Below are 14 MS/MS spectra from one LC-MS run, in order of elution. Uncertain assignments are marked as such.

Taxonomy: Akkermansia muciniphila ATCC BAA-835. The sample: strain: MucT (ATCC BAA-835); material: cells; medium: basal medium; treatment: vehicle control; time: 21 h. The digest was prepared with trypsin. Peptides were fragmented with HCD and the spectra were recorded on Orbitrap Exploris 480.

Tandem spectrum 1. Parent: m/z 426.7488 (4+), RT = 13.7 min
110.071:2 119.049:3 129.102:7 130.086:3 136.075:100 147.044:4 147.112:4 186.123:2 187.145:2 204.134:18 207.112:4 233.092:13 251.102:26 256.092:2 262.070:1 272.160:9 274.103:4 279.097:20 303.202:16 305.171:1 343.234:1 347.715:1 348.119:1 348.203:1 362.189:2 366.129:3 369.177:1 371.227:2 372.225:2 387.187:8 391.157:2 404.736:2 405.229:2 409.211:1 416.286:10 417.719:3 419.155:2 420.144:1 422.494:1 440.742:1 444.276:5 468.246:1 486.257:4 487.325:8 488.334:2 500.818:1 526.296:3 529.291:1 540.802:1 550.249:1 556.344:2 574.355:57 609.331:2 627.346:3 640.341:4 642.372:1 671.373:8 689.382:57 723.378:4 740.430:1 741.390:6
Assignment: unassigned
Several fragments fit a peptide of similar m/z: YDSALVGK (2+), giving y1 147.112, y2 204.134, b2 279.097, y3 303.202, b3 366.129, y4 416.286, y5 487.325, b5 550.249, y6 574.355, y7 689.382

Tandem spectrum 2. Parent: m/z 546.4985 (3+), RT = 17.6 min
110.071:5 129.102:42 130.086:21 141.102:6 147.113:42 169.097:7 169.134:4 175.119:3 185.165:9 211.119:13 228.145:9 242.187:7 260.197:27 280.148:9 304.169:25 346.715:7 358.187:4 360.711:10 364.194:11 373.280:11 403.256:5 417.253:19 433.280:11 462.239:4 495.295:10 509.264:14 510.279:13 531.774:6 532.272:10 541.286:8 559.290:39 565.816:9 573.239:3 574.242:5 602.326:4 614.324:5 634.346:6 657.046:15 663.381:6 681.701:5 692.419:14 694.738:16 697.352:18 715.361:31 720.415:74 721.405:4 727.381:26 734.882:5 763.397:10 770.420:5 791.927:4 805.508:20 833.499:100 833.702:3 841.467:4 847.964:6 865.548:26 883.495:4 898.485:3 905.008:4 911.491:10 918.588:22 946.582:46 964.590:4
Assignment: unassigned
Several fragments fit a peptide of similar m/z: ARPGGAPILLK (2+), giving y1 147.113, b2 228.145, y2 260.197, y3 373.280, b6 510.279, b8 720.415, b9 833.499, y9 865.548, b10 946.582

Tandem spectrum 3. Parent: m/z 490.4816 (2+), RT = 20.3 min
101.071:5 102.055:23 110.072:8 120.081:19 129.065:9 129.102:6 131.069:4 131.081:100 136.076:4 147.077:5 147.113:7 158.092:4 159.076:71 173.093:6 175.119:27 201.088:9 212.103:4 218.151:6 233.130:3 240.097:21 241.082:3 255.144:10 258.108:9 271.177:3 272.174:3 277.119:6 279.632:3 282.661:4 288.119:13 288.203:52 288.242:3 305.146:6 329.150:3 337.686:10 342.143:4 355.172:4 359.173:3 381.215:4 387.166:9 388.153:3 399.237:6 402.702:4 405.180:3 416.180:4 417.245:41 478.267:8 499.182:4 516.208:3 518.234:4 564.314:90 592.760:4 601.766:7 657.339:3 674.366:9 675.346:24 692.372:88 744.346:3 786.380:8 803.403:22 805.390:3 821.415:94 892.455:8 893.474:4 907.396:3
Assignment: none found
Several fragments fit a peptide of similar m/z: SAEQFEIR (2+), giving b2 159.076, y1 175.119, b3 288.119, y2 288.203, b4 416.180, y3 417.245, y4 564.314, y5 692.372, y6 821.415, y7 892.455

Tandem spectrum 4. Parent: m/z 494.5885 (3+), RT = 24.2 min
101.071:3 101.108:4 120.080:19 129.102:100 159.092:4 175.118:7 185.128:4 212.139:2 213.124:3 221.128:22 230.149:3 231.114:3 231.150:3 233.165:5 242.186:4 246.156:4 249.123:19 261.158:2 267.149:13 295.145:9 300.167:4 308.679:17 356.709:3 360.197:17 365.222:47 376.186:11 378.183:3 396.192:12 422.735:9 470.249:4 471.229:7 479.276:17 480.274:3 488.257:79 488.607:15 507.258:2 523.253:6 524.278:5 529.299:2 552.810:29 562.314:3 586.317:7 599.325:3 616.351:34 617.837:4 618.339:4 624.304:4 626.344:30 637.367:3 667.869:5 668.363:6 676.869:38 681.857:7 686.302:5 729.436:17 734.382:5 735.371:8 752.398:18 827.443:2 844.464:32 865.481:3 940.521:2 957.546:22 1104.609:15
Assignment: no confident match
Several fragments fit a peptide of similar m/z: KTFFLDLKQNAR (3+), giving y1 175.118, b2 230.149, y2 246.156, y3 360.197, y4 488.257, y5 616.351, b5 637.367, y6 729.436, b6 752.398, y7 844.464, b7 865.481, y8 957.546, y9 1104.609

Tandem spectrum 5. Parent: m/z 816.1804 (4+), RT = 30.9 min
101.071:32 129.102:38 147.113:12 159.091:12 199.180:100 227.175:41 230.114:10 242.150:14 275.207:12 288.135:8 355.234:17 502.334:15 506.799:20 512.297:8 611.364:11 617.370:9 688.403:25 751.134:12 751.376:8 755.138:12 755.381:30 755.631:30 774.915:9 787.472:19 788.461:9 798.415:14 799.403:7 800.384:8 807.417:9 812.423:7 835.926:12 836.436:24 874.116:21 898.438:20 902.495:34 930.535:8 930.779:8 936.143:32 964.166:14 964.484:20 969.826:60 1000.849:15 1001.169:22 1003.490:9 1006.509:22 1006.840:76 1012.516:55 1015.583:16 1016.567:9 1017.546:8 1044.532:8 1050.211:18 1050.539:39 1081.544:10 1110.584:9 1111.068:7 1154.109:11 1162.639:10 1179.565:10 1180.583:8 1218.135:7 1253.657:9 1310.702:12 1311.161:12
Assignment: no reliable match

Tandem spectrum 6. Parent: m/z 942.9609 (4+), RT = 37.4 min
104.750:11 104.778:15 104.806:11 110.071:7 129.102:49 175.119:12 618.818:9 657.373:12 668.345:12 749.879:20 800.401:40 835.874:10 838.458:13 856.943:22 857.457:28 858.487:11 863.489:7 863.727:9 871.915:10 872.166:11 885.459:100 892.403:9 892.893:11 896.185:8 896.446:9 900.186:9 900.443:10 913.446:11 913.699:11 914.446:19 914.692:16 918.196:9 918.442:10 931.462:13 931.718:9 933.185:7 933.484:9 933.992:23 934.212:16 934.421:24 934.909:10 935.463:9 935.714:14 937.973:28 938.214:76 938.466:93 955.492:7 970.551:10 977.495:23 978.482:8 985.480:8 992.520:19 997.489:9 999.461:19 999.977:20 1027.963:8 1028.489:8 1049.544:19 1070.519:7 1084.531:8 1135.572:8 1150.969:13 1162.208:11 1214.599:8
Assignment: LGICGEHGGDPASVKFCNTLGLTYVSCSPYRVPTAR
Probability: 90%
Monoisotopic mass: 3767.8222 Da
Residues the ladder does not order: C4-C17, T19-L20, S26-A35
Matched peaks:
m/z 885.459: y16++
m/z 938.466: precursor-H2O++++
m/z 800.401: y14++
m/z 856.943: y15++
m/z 749.879: y13++
m/z 1049.544: y19++
m/z 992.520: y18++
m/z 914.692: y35++++
m/z 668.345: y12++
m/z 175.119: y1
m/z 872.166: y33++++
m/z 900.443: y34++++
m/z 933.484: y17-NH3++
m/z 618.818: y11++
m/z 110.071: immonium H

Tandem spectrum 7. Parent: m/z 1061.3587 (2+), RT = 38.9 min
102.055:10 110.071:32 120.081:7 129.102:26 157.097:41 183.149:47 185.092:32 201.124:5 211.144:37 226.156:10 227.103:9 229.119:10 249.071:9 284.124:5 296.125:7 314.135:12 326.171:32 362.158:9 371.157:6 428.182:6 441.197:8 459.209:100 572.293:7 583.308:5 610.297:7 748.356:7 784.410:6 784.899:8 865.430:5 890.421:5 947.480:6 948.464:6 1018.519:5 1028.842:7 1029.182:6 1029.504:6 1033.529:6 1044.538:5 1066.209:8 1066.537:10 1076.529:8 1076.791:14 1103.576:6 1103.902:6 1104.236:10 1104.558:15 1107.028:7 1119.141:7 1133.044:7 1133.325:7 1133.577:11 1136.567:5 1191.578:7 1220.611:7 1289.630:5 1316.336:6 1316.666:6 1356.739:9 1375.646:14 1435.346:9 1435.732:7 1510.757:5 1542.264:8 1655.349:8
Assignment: no confident match

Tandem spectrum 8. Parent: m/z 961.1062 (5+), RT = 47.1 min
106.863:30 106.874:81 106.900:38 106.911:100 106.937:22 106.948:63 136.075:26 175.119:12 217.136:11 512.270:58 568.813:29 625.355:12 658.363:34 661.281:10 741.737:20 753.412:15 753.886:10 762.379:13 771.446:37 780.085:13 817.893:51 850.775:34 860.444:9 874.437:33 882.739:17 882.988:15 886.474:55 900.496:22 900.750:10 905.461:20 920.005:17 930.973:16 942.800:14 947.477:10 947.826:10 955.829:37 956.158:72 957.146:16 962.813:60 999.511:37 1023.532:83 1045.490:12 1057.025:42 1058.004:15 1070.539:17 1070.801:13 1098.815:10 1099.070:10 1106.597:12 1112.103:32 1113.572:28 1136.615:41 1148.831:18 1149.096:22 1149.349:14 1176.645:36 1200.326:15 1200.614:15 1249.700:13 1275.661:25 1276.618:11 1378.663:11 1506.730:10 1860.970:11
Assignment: not identified
Several fragments fit a peptide of similar m/z: LGYPDDLRDYGIGAQILHDLGANQLR (3+), giving y1 175.119, y6 658.363, b6 661.281, y7 771.446, y8 886.474, y9 1023.532, b9 1045.490, y10 1136.615, y11 1249.700, b12 1378.663, b14 1506.730

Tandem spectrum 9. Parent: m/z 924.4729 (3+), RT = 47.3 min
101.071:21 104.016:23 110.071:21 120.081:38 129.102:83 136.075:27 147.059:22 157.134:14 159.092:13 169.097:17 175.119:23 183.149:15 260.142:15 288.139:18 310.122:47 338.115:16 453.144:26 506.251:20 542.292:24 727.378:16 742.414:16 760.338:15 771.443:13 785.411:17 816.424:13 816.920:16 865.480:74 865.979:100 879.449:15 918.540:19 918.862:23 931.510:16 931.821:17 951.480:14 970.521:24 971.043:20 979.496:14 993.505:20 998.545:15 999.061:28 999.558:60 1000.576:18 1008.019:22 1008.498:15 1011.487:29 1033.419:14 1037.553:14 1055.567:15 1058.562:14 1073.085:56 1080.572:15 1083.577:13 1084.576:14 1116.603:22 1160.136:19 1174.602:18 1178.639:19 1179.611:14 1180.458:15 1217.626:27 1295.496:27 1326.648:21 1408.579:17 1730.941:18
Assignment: unassigned

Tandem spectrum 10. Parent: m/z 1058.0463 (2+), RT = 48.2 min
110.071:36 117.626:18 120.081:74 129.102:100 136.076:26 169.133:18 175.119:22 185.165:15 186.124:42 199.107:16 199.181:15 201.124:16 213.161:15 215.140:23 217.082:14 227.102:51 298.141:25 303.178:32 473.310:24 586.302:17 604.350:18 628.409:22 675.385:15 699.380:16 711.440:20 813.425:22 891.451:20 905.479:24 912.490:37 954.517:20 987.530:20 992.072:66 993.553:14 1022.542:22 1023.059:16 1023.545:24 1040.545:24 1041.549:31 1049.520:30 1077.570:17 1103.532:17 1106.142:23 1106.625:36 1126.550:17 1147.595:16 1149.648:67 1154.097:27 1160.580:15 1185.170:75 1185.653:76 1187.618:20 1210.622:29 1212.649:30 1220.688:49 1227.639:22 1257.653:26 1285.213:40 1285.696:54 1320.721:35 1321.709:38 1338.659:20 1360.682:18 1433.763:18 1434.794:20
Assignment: none found

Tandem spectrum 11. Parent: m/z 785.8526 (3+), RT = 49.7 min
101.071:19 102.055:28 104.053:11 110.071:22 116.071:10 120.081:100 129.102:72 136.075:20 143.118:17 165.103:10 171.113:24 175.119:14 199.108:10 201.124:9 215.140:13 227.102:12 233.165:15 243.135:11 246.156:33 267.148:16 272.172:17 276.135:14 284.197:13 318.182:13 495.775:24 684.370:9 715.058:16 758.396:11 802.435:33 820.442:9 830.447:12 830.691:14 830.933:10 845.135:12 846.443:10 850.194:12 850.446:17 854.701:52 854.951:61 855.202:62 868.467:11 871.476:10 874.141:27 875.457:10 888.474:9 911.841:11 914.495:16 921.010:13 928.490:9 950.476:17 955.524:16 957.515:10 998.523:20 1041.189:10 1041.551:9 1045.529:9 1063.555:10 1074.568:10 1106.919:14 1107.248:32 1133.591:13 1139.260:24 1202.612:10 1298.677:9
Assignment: none found

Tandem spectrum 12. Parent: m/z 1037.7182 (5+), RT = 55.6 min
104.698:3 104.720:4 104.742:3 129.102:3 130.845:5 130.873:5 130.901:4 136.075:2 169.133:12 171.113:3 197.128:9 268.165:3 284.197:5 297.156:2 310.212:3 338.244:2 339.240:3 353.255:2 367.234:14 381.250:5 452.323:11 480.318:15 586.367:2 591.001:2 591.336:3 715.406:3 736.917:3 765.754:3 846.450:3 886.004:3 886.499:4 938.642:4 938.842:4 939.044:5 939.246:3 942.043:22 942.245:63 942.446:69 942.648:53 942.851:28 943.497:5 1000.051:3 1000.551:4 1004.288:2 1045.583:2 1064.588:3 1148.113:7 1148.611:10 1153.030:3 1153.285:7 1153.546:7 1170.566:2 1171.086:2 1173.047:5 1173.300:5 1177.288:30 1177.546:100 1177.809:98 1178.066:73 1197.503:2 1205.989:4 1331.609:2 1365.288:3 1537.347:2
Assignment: no peptide assigned

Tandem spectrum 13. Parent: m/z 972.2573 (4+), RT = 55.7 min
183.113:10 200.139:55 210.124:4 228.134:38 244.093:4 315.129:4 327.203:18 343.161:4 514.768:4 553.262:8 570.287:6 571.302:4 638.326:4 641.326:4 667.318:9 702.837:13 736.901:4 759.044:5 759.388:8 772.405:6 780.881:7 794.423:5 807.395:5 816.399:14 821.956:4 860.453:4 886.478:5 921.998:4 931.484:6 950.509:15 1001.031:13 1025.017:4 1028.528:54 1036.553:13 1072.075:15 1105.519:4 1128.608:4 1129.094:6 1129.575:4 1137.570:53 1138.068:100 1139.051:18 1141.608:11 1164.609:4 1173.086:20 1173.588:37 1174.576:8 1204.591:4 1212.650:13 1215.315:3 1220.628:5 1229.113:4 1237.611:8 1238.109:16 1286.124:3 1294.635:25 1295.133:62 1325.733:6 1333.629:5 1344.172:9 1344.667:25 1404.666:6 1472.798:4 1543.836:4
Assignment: unassigned

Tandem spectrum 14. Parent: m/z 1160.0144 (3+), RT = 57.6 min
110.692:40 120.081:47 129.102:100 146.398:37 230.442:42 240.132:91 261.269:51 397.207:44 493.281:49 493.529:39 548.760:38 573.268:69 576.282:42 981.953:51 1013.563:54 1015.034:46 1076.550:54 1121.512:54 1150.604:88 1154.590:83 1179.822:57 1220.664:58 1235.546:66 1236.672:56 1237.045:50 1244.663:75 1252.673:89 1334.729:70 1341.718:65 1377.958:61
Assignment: no confident match